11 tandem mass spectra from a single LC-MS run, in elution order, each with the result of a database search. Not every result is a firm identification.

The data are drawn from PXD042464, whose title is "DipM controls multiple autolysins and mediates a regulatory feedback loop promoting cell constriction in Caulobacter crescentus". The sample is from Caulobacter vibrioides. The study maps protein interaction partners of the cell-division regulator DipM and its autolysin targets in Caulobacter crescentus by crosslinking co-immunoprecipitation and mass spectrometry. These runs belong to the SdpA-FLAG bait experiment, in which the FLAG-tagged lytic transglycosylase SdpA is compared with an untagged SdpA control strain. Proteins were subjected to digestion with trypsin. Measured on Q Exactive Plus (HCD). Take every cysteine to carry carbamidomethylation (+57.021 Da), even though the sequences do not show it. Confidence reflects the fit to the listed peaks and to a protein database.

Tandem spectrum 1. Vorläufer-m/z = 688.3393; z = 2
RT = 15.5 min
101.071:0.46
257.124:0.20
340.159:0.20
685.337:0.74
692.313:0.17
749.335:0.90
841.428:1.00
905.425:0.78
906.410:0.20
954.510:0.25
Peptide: AGQTLGVGAGQM(ox)NR
Confidence in the match: 90%
Alternatives: nothing close
Source protein: Bifunctional purine biosynthesis protein PurH (purH, Q9ABY4)
Order not fixed by the main ion series: A1-Q3, T4-L5, G6-V7, A9-R14
Assignments: 101.071 a2+ | 257.124 b3+ | 340.159 b4-H2O+ | 685.337 y7-CH4SO+ | 692.313 y6+ | 749.335 y7+ | 841.428 y9-CH4SO+ | 905.425 y9+ | 954.510 y10-CH4SO+

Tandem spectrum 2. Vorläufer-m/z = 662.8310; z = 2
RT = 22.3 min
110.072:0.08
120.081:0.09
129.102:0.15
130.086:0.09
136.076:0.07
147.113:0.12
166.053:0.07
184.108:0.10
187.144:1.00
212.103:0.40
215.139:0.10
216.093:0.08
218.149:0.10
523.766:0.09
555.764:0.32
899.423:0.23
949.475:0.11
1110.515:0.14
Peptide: TIPNYNTM(ox)GVAK
Confidence in the match: 90%
Alternatives: nothing close
Source protein: Enoyl-[acyl-carrier-protein] reductase [NADH] (fabI, A0A0H3CEH0)
Order not fixed by the main ion series: T1-I2, P3-N4, Y5-V10
Assignments: 129.102 y1-H2O+ | 130.086 y1-NH3+ | 136.076 imm Y | 147.113 y1+ | 184.108 int. PN-CO | 187.144 a2+ | 212.103 int. PN | 215.139 b2+ | 218.149 y2+ | 523.766 y10-CH4SO++ | 555.764 y10++ | 899.423 y8+ | 949.475 y9-CH4SO+ | 1110.515 y10+

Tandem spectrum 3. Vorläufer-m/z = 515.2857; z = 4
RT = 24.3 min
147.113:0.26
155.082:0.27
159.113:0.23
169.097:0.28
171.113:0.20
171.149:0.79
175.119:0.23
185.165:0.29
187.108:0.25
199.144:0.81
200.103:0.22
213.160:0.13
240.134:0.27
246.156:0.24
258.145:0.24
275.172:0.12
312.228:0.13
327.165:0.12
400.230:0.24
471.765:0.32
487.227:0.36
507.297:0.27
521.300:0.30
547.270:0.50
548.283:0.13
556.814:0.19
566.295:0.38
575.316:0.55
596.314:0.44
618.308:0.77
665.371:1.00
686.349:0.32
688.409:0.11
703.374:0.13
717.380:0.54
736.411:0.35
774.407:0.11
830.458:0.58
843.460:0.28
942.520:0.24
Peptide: VKKGESLEAVATAAQSNVQK
Confidence in the match: 90%
Alternatives: nothing close
Source protein: Parvulin-like PPIase (CCNA_01971, A0A0H3C975)
Order not fixed by the main ion series: V1-A9, T12-A13, S16-V18
Assignments: 147.113 y1+ | 258.145 y2-NH3+ | 275.172 y2+ | 471.765 b9++ | 521.300 b10++ | 556.814 b11++ | 575.316 y5+ | 686.349 y6-NH3+ | 703.374 y6+ | 774.407 y7+ | 942.520 b9+

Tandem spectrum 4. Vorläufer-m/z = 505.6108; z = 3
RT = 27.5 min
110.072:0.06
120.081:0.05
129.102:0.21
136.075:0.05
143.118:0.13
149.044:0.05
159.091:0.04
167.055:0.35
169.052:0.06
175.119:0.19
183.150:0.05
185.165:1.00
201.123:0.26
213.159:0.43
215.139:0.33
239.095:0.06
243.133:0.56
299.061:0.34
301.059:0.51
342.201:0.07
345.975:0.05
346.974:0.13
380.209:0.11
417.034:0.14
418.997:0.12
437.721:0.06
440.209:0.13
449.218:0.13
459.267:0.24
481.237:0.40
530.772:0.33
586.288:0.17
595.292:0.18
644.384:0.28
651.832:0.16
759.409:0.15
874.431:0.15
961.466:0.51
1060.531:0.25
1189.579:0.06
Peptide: IVIEVSDDGKGINR
Confidence in the match: 99%
Alternatives: nothing close
Source protein: Chemotaxis protein CheA (cheAI, A0A0H3C5E9)
Order not fixed by the main ion series: I1-V2, G9-K10, G11-N13
Assignments: 175.119 y1+ | 185.165 a2+ | 213.159 b2+ | 215.139 int. IE-CO | 243.133 int. IE | 342.201 int. VIE | 380.209 y7++ | 437.721 y8++ | 459.267 y4+ | 481.237 y9++ | 530.772 y10++ | 586.288 y11-H2O++ | 595.292 y11++ | 644.384 y6+ | 651.832 y12++ | 759.409 y7+ | 874.431 y8+ | 961.466 y9+ | 1060.531 y10+ | 1189.579 y11+

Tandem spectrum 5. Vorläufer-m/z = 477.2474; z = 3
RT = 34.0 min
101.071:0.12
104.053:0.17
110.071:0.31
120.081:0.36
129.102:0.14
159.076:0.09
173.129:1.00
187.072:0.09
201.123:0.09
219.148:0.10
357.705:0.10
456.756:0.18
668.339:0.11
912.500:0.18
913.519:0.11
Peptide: TVDAMPTHAAFLR
Confidence in the match: 90%
Alternatives: nothing close
Source protein: Tryptophan halogenase (CCNA_02896, A0A0H3CBS9)
Order not fixed by the main ion series: T1-V2, D3-M5, P6-T7, H8-R13
Assignments: 104.053 imm M | 110.071 imm H | 120.081 imm F | 159.076 int. DA-CO | 173.129 a2+ | 187.072 int. DA | 201.123 b2+ | 357.705 y6++ | 456.756 y8++ | 912.500 y8+

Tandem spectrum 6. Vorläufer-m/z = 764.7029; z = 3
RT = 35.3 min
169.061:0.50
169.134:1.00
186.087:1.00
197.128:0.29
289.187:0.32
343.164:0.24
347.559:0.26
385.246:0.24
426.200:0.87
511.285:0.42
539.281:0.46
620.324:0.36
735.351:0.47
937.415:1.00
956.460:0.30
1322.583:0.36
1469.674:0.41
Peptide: GQPVDNIVFGNTLSDDGHHAAK
Confidence in the match: 90%
Alternatives: nothing close
Source protein: site-specific DNA-methyltransferase (adenine-specific) (CCNA_00656, A0A0H3C6A9)
Order not fixed by the main ion series: G1-Q2, P3-V8, F9-L13, S14-D15, G17-H19, A20-K22
Assignments: 169.061 b2-NH3+ | 169.134 int. PV-CO | 186.087 b2+ | 197.128 int. PV | 289.187 y3+ | 426.200 int. PVDN | 539.281 int. PVDNI | 620.324 y6+ | 735.351 y7+ | 937.415 y9+ | 1469.674 y14+

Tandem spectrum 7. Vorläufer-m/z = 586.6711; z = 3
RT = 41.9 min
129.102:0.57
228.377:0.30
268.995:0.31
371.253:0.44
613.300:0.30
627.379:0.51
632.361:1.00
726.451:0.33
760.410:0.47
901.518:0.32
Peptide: AKAGSLVVVDSVALTEAK
Confidence in the match: 60%
Alternatives: nothing close
Assignments: 129.102 y1-H2O+ | 627.379 b7+ | 632.361 y6+ | 726.451 b8+

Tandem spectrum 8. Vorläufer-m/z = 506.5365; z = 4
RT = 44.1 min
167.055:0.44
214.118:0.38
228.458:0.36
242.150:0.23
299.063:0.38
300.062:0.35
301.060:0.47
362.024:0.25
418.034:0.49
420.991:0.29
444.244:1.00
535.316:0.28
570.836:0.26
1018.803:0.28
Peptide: NDKQLAAAAAVADKLVPAEK
Confidence in the match: 60%
Alternatives: nothing close
Assignments: 214.118 int. AAA | 242.150 int. AAV | 444.244 y4+ | 535.316 y10++ | 570.836 y11++

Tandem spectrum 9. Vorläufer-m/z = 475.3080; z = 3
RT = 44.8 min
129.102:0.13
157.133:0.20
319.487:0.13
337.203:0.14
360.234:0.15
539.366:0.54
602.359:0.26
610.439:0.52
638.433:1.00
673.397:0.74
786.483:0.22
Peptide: VRLGLVLAEIGRK
Confidence in the match: 90%
Alternatives: nothing close
Source protein: Trigger factor (tig, B8GX17)
Order not fixed by the main ion series: V1-L5, E9-I10, G11-K13
Assignments: 129.102 y1-H2O+ | 337.203 y6++ | 360.234 y3+ | 539.366 b5+ | 602.359 y5+ | 610.439 a6+ | 638.433 b6+ | 673.397 y6+ | 786.483 y7+

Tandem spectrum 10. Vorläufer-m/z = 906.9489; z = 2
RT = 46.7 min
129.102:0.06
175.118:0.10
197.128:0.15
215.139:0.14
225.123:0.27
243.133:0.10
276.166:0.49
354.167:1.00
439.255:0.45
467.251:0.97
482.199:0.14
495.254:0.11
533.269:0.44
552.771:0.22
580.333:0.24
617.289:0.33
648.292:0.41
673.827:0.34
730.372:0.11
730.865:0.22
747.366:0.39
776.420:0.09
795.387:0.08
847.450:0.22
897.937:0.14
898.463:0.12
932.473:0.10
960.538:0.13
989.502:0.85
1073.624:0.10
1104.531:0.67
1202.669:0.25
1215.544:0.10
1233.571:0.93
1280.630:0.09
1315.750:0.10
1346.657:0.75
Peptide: (pyro)-QIEILEDGGKVDQETR
Confidence in the match: 99%
Alternatives: nothing close
Source protein: Aspartyl/glutamyl-tRNA(Asn/Gln) amidotransferase subunit B (gatB, Q9A5L1)
Order not fixed by the main ion series: Q1-I2, G9-K10, Q13-E14
Assignments: 175.118 y1+ | 197.128 a2+ | 215.139 int. IE-CO | 225.123 b2+ | 243.133 int. IE | 276.166 y2+ | 354.167 b3+ | 439.255 a4+ | 467.251 b4+ | 495.254 y9++ | 533.269 y4+ | 552.771 y10++ | 580.333 b5+ | 617.289 y11++ | 648.292 y5+ | 673.827 y12++ | 730.372 y13++ | 747.366 y6+ | 897.937 parent-H2O++ | 932.473 y8+ | 989.502 y9+ | 1104.531 y10+ | 1215.544 y11-H2O+ | 1233.571 y11+ | 1280.630 b12+ | 1346.657 y12+

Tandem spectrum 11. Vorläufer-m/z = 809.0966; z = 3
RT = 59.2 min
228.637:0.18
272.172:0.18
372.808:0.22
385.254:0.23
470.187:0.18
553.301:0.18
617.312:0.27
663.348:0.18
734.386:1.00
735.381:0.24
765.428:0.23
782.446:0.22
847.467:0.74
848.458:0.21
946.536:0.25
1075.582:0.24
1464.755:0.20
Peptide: QVGVRIEPDQEVEVLAYDLPR
Confidence in the match: 90%
Alternatives: nothing close
Source protein: Oxidoreductase (CCNA_01178, A0A0H3C6N8)
Order not fixed by the main ion series: Q1-E7, P8-V12, Y17-D18, P20-R21
Assignments: 272.172 y2+ | 385.254 y3+ | 470.187 int. EPDQ | 617.312 b11-H2O++ | 663.348 y5+ | 734.386 y6+ | 765.428 b7-NH3+ | 782.446 b7+ | 847.467 y7+ | 946.536 y8+ | 1075.582 y9+